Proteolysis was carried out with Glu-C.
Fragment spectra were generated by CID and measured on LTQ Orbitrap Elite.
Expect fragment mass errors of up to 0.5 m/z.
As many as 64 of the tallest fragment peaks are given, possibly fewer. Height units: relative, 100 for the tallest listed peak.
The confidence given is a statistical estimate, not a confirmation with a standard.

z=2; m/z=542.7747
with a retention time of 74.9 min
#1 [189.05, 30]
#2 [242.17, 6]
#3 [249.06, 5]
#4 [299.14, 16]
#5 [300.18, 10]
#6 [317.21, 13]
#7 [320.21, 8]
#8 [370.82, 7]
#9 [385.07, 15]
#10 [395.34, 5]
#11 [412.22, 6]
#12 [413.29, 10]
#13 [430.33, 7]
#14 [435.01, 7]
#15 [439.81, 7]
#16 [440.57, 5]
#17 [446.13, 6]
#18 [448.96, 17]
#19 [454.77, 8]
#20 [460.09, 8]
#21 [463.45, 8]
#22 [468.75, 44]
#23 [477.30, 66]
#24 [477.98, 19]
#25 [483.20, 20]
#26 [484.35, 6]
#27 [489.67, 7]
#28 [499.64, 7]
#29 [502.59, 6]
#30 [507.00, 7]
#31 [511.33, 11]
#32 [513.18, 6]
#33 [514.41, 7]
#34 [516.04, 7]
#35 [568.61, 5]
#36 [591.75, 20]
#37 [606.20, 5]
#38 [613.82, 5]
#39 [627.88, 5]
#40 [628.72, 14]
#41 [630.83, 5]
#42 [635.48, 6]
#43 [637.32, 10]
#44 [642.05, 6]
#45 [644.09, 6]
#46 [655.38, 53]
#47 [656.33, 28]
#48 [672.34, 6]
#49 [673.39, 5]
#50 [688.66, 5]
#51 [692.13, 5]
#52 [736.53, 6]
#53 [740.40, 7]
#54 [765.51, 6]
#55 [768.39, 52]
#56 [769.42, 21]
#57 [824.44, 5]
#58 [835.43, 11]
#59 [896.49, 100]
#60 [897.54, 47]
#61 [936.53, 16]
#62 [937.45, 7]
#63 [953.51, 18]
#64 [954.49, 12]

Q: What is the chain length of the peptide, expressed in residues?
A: 9 amino acid residues.

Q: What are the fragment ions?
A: 189.05 y2 +GL, 317.21 y3 +Q, 430.33 y4 +L, 765.51 y7 +YGD, 320.21 b2 +RY, 483.20 b3 +Y, 655.38 b5 +GD, 768.39 b6 +L, 896.49 b7 +Q, 448.96 b7++, 953.51 b8 +G, 477.30 b8++, 299.14 y3-H2O, 413.29 y4-NH3, 637.32 b5-H2O, 936.53 b8-NH3, 740.40 a6, 484.35 b3 iso1, 656.33 b5 iso1, 769.42 b6 iso1, 897.54 b7 iso1, 937.45 b8-NH3 iso1, 954.49 b8 iso1

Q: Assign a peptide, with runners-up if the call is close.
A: RYYGDLQGL
Chance of being right: 99%
Lower-ranked matches: n/a

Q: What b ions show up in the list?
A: b2, b3, b5, b6, b7 and b8.

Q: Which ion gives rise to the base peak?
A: The peak at m/z 896.49 is b7: the first 7 residues (RYYGDLQ), charge 1+.